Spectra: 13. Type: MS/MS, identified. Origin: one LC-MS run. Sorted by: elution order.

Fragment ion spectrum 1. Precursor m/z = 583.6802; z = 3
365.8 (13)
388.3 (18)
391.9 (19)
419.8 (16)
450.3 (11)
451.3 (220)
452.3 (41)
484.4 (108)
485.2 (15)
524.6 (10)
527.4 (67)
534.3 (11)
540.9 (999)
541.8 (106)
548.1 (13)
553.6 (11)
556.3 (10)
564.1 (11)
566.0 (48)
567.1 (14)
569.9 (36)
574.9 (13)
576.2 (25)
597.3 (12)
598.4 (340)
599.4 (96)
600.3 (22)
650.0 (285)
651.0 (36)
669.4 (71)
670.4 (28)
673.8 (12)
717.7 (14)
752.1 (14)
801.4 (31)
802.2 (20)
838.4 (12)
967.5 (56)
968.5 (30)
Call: (tmtpro)-LYAWELAFK(tmtpro) (secure)
Error: +1.7 ppm
Share of listed intensity explained: 78%
Backbone bonds with an ion: 4 of 8
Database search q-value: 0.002
Protein: Multidrug resistance-associated protein 1 (ABCC1, P33527)
Taxon: Homo sapiens
Marked peaks:
451.3	y1
452.3	y1 iso1
484.4	b5++
540.9	b6++
598.4	y2
599.4	y2 iso1
650.0	b8++
669.4	y3
670.4	y3 iso1
967.5	b5
968.5	b5 iso1

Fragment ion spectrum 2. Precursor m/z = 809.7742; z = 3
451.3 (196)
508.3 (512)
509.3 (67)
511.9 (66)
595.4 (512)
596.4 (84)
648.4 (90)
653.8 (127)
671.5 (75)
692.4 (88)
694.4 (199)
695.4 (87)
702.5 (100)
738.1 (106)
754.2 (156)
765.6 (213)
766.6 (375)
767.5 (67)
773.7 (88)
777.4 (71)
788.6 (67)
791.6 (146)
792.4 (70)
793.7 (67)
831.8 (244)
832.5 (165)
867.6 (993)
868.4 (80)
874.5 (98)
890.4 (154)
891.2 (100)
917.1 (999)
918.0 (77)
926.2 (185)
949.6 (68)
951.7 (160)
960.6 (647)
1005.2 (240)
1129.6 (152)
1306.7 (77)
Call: (tmtpro)-LGPVDMLVNC(cam)AGMAVSGK(tmtpro) (secure)
Error: +1.1 ppm
Share of listed intensity explained: 71%
Backbone bonds with an ion: 10 of 17
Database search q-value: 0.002
Protein: 3-ketodihydrosphingosine reductase (KDSR, Q06136)
Taxon: Homo sapiens
Marked peaks:
451.3	y1
508.3	y2
509.3	y2 iso1
595.4	y3
596.4	y3 iso1
671.5	b4
694.4	y4
695.4	y4 iso1
702.5	b10++
738.1	b11++
765.6	y5
766.6	b12++
831.8	b13++
867.6	b14++
917.1	b15++
951.7	b16-H2O++
960.6	b16++
1129.6	b8

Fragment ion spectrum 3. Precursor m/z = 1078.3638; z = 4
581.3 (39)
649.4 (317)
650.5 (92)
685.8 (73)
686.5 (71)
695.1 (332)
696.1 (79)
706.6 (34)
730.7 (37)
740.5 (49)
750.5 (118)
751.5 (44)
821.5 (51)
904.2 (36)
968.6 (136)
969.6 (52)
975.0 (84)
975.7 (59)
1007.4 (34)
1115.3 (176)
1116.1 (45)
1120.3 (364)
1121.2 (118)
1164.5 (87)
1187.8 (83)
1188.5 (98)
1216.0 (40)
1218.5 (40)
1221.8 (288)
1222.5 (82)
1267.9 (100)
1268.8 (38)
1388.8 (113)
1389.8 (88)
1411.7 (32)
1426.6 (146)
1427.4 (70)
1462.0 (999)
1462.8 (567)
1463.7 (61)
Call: (tmtpro)-LAGAWASEAYSPQGLK(tmtpro)PVVSTEAPPIIFATPTK(tmtpro) (probable)
Error: +1.8 ppm
Share of listed intensity explained: 57%
Backbone bonds with an ion: 10 of 32
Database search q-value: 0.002
Protein: Cytochrome c oxidase subunit 7A2-like, mitochondrial (COX7A2L, O14548)
Taxon: Homo sapiens
Marked peaks:
649.4	y3
650.5	y3 iso1
695.1	y10++
730.7	y11++
750.5	y4
751.5	y4 iso1
821.5	y5
968.6	y6
969.6	y6 iso1
1120.3	b16++
1218.5	b18++
1267.9	b19++
1388.8	y10
1389.8	y10 iso1
1411.7	b11
1426.6	b22++
1462.0	b23++

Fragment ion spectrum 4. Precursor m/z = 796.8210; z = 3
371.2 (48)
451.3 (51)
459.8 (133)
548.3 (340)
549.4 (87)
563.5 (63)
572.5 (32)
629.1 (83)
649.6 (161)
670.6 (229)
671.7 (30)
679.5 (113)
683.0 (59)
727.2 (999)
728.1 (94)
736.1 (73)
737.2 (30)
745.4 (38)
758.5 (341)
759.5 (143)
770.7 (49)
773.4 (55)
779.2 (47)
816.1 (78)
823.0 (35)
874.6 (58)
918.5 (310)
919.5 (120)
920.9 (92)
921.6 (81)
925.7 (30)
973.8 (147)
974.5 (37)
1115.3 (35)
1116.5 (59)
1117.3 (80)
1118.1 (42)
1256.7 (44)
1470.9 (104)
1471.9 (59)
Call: (tmtpro)-ILTLEPTALTIC(cam)PIPK(tmtpro) (probable)
Error: +2.2 ppm
Share of listed intensity explained: 76%
Backbone bonds with an ion: 9 of 15
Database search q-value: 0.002
Protein: Butyrophilin subfamily 3 member A3 (BTN3A3, O00478)
Taxon: Homo sapiens
Marked peaks:
451.3	y1
459.8	y5++
548.3	y2
549.4	y2 iso1
563.5	b8-H2O++
572.5	b8++
629.1	b9++
670.6	b10-H2O++
679.5	b10++
727.2	b11-H2O++
736.1	b11++
745.4	b4
758.5	y4
759.5	y4 iso1
816.1	b12++
874.6	b5
918.5	y5
919.5	y5 iso1
920.9	b14++ or y14-H2O++
1256.7	b9
1470.9	b11
1471.9	b11 iso1

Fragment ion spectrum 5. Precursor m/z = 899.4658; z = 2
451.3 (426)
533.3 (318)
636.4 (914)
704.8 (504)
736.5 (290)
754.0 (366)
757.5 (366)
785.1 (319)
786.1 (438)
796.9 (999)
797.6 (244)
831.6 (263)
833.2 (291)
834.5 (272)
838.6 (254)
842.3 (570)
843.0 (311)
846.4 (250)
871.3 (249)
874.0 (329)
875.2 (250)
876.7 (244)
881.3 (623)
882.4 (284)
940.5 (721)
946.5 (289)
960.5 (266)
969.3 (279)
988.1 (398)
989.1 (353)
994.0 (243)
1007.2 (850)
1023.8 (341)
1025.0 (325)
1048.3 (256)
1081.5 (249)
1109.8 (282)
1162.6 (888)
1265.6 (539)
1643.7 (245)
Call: (tmtpro)-LDQWLSDWFQR (probable)
Error: -0.0 ppm
Share of listed intensity explained: 20%
Backbone bonds with an ion: 3 of 10
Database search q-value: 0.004
Protein: 1-phosphatidylinositol 4,5-bisphosphate phosphodiesterase delta-4 (PLCD4, Q9BRC7)
Taxon: Homo sapiens
Marked peaks:
533.3	b2
636.4	y4
838.6	y6
960.5	b5
1162.6	b7
1265.6	y9

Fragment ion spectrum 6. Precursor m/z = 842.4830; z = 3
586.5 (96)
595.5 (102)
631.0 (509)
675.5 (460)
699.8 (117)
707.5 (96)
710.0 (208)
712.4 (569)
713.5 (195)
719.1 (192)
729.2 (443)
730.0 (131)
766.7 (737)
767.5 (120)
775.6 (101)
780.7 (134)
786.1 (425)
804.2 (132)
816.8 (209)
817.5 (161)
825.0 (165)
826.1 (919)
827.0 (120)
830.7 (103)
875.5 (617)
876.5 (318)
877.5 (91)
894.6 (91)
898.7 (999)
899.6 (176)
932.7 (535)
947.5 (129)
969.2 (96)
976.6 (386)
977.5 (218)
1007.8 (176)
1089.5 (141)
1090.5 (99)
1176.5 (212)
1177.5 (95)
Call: (tmtpro)-LFAGALAGTTAASLTYPLDLVR (probable)
Error: +1.8 ppm
Share of listed intensity explained: 65%
Backbone bonds with an ion: 6 of 21
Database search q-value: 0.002
Protein: Mitochondrial coenzyme A transporter SLC25A42 (SLC25A42, Q86VD7)
Taxon: Homo sapiens
Marked peaks:
631.0	b11-H2O++
675.5	b12++
710.0	b13-H2O++
712.4	y6
713.5	y6 iso1
719.1	b13++
766.7	b14-H2O++
775.6	b14++
825.0	y16++
826.1	b15++
875.5	y7
876.5	y7 iso1
898.7	b16-H2O++
976.6	y8
977.5	y8 iso1
1089.5	y9
1090.5	y9 iso1
1176.5	y10 or b21++

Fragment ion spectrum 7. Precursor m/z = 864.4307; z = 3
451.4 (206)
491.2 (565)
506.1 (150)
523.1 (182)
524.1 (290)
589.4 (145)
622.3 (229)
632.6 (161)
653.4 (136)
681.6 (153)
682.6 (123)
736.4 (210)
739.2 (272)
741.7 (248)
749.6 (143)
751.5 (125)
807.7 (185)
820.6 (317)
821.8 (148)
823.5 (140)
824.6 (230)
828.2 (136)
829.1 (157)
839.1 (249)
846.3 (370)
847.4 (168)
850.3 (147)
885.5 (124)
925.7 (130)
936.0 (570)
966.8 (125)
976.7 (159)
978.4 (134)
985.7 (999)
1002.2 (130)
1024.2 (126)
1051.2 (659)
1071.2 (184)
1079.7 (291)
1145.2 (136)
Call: (tmtpro)-NAVFSPSMFGSALQEVMGMQR (probable)
Error: +1.4 ppm
Share of listed intensity explained: 50%
Backbone bonds with an ion: 10 of 20
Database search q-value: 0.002
Protein: Rho GTPase-activating protein 39 (ARHGAP39, Q9C0H5)
Taxon: Homo sapiens
Marked peaks:
491.2	y4
589.4	b3
622.3	y5
736.4	b4
807.7	b13++
823.5	b5
850.3	y7
936.0	b15++
976.7	b16-H2O++
978.4	y8
985.7	b16++
1002.2	y18++
1051.2	b17++
1079.7	b18++
1145.2	b19++

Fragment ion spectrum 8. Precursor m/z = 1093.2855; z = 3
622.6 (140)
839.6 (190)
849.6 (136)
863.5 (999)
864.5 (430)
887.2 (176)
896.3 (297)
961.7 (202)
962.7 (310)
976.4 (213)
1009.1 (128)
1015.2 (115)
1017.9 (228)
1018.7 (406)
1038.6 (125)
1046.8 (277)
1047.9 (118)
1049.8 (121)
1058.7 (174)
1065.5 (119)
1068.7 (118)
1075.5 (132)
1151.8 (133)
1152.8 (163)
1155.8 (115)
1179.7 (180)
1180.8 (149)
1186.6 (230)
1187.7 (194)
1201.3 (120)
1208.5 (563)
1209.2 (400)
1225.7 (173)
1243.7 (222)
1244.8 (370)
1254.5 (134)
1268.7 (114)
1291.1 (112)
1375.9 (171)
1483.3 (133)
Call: (tmtpro)-LGTFLQTNPTGNEIMIGPLLPDISK(tmtpro) (probable)
Error: +1.8 ppm
Share of listed intensity explained: 59%
Backbone bonds with an ion: 9 of 24
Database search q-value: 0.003
Protein: RNA-binding protein 48 (RBM48, Q5RL73)
Taxon: Homo sapiens
Marked peaks:
622.6	y9++
839.6	b13++
863.5	y5
864.5	y5 iso1
896.3	b14++
961.7	b15++
976.4	y6
1009.1	b16-H2O++
1017.9	b16++
1046.8	b17++
1049.8	y17++
1065.5	b7
1151.8	b19++
1179.7	b8
1180.8	b8 iso1
1186.6	y8
1187.7	y8 iso1
1208.5	b20++
1225.7	y9-H2O
1243.7	y9

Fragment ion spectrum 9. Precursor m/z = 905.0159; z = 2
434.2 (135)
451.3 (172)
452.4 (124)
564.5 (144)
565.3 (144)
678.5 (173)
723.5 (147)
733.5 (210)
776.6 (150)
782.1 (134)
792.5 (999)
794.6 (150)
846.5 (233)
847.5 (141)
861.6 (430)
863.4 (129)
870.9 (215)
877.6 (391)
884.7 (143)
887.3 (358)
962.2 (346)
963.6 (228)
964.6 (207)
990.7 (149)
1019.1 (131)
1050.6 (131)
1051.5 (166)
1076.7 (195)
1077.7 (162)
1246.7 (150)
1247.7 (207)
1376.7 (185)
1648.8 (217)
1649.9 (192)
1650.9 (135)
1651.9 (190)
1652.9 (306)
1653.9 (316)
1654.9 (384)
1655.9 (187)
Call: (tmtpro)-EEGILGFFAGLVPR (probable)
Error: +0.8 ppm
Share of listed intensity explained: 18%
Backbone bonds with an ion: 5 of 13
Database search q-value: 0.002
Protein: Mitochondrial carrier homolog 2 (MTCH2, Q9Y6C9)
Taxon: Homo sapiens
Marked peaks:
434.2	b1
733.5	b4
846.5	b5
847.5	b5 iso1
963.6	y9
1050.6	b7
1076.7	y10
1077.7	y10 iso1
1246.7	y12

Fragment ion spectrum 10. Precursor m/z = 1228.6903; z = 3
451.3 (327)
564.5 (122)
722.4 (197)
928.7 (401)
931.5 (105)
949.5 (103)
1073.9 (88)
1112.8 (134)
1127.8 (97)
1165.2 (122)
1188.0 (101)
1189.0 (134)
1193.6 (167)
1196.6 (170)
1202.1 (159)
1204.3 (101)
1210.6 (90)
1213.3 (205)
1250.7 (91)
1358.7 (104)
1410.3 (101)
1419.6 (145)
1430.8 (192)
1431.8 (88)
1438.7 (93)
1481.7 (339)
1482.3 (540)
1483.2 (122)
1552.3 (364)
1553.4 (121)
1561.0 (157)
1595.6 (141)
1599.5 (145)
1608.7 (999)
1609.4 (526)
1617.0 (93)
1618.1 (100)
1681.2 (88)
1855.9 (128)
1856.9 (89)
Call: (tmtpro)-LLEQGLETQNPTQVGTALQVFYNLGTLK(tmtpro) (probable)
Error: +1.6 ppm
Share of listed intensity explained: 56%
Backbone bonds with an ion: 9 of 27
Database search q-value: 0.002
Protein: Conserved oligomeric Golgi complex subunit 5 (COG5, Q9UP83)
Taxon: Homo sapiens
Marked peaks:
451.3	y1
564.5	y2
722.4	y4
928.7	b14++
931.5	y6-H2O
949.5	y6
1112.8	y7
1127.8	y18++
1204.3	b20-H2O++
1213.3	b20++
1358.7	y9
1430.8	b10
1431.8	b10 iso1
1481.7	b24++
1552.3	b26-H2O++
1561.0	b26++
1608.7	b27-H2O++
1855.9	b14
1856.9	b14 iso1

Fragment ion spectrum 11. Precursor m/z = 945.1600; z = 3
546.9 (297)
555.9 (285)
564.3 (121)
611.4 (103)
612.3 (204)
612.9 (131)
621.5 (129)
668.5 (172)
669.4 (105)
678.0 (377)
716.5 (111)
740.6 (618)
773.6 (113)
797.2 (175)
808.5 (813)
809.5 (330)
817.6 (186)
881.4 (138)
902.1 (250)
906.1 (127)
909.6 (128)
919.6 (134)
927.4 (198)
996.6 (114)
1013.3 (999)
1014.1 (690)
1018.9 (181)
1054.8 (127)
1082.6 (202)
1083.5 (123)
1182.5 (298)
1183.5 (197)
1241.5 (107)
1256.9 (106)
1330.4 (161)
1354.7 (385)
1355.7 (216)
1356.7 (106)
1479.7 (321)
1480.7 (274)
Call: (tmtpro)-TYVLQNSMLPSIWDM(ox)GLELFR (probable)
Error: +2.4 ppm
Share of listed intensity explained: 48%
Backbone bonds with an ion: 12 of 20
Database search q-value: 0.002
Protein: Cullin-4B (CUL4B, Q13620)
Taxon: Homo sapiens
Marked peaks:
555.9	b7++
564.3	y4
621.5	b8++
668.5	b3
678.0	b9++
740.6	y12++
797.2	y13++
817.6	b12-H2O++
881.4	y7
906.1	y15++
909.6	b5
919.6	b13++
996.6	y8
1182.5	y9
1183.5	y9 iso1
1241.5	b8
1256.9	b19++
1330.4	b20++
1354.7	b9
1355.7	b9 iso1
1479.7	y12
1480.7	y12 iso1

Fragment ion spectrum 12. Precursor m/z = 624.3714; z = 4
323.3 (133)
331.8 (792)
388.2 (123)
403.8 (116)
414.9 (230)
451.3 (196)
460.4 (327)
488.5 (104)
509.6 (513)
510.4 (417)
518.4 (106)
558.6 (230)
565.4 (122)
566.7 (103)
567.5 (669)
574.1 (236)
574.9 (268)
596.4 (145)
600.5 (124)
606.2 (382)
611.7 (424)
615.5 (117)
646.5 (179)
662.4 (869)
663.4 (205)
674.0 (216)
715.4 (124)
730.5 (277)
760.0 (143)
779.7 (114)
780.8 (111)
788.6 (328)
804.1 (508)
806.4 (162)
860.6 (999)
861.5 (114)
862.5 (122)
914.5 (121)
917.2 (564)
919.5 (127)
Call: (tmtpro)-LVEC(cam)IGQELIFLLPNK(tmtpro) (secure)
Error: +1.6 ppm
Share of listed intensity explained: 55%
Backbone bonds with an ion: 11 of 15
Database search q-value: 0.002
Protein: Retinal-specific phospholipid-transporting ATPase ABCA4 (ABCA4, P78363)
Taxon: Homo sapiens
Marked peaks:
331.8	y3++
388.2	y4++
451.3	y1
518.4	y6++
565.4	y2
574.9	y7++
646.5	b3
662.4	y3
663.4	y3 iso1
674.0	b9++
730.5	b10++
760.0	y10++
788.6	y11++
804.1	b11++
806.4	b4
860.6	b12++
917.2	b13++
919.5	b5

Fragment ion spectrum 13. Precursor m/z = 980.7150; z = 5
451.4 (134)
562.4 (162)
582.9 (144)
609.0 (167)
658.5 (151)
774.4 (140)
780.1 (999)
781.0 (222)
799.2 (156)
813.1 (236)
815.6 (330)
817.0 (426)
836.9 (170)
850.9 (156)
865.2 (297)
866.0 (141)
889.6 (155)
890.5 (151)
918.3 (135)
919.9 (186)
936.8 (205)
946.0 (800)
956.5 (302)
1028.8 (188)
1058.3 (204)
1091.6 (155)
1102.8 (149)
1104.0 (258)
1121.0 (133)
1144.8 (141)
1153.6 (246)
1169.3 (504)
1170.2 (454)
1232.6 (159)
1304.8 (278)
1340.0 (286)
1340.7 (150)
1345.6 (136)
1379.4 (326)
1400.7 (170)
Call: (tmtpro)-GSTPEAAAQVVQWVSFADSDIVPPASTWVFPTLGIMHHNK(tmtpro) (probable)
Error: +0.7 ppm
Share of listed intensity explained: 24%
Backbone bonds with an ion: 9 of 39
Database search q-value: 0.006
Protein: Elongation factor 1-gamma (EEF1G, P26641)
Taxon: Homo sapiens
Marked peaks:
451.4	y1
609.0	b10++
658.5	b11++
815.6	b13++
865.2	b14++
956.5	y23+++
1169.3	y18++
1232.6	b21++
1379.4	b24++

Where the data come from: The sample under study is from Homo sapiens. Sample conditions: material: retina (macular punch inferior to fovea); mixed in multiplex: post-mortem interval 12 h and 18 h, 7 donors; fraction: high pH fraction 35% acetonitrile. The peptides result from digestion with trypsin. Acquired on Orbitrap Eclipse with CID. Fragment tolerance: 0.5 m/z.